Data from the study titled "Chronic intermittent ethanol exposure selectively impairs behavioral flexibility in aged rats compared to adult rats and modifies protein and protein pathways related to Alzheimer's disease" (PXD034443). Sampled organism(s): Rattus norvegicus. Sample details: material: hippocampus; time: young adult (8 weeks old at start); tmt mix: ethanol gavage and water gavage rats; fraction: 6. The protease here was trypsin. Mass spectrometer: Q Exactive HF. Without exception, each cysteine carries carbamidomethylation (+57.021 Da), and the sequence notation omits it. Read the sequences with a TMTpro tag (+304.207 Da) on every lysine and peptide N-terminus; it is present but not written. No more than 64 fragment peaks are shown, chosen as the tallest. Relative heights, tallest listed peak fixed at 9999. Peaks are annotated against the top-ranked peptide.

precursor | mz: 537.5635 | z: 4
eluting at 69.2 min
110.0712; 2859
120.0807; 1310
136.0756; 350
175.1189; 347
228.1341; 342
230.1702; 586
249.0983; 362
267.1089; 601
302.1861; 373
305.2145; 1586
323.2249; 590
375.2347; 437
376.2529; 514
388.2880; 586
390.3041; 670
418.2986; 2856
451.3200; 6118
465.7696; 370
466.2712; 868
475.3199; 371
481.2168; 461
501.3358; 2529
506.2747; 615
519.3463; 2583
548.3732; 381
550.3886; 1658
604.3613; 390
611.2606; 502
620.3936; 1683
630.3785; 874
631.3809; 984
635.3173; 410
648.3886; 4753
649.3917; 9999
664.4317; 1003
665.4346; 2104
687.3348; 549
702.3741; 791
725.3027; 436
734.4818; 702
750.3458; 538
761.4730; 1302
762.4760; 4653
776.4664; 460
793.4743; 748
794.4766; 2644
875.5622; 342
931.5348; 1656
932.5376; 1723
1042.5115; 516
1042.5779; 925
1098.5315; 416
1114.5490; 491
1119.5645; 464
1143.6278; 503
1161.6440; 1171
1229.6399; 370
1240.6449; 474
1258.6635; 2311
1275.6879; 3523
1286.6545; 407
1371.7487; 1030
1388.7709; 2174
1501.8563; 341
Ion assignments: 451.3200 (y1), 550.3886 (y2), 664.4317 (y3), 793.4743 (y4), 465.7696 (y5^2), 418.2986 (b1), 519.3463 (b2), 648.3886 (b3), 761.4730 (b4), 501.3358 (b2-18), 630.3785 (b3-18), 390.3041 (a1), 620.3936 (a3), 481.2168 (internal NTQH), 110.0712 (Imm-H), 305.2145 (whole tag)
Peptide: LTEIINTQHENVK
Reliability: very strong, 99%
Modified residues: only the fixed ones; Precursor error: +0.3 ppm; Backbone bonds with an ion: 9 of 12; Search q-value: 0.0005; Source protein: Glycerol-3-phosphate dehydrogenase [NAD(+)], cytoplasmic (Gpd1, O35077); Taxon: Rattus norvegicus; Precursor neutral mass: 2146.225 Da; Order not shown by the fragments: I5-Q8